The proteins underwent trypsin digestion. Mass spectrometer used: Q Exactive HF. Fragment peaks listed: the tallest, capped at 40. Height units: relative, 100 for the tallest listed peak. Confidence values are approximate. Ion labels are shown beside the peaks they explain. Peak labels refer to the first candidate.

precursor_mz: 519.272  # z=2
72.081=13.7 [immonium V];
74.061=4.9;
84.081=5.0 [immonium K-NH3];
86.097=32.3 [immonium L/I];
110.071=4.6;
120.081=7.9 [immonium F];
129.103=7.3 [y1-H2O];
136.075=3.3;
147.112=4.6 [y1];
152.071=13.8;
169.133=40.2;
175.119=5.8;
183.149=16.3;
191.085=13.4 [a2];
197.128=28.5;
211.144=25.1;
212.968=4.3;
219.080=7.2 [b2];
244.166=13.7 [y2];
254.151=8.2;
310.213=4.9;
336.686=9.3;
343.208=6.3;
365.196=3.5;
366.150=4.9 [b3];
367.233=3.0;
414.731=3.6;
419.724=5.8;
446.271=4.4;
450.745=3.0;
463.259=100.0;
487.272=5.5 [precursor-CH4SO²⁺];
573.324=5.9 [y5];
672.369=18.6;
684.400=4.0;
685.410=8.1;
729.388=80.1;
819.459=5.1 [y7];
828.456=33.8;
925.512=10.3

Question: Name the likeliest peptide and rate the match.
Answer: M(ox)AFVSELPK
Reliability: 0.99
Apparently also in the isolation window: IPVGPETLGR/2 at m/z 519.80, with y1 175.12, b2 211.14, b3 310.21, b4 367.23, y4 446.27, y6 672.37, y7 729.39, y8 828.46, y9 925.51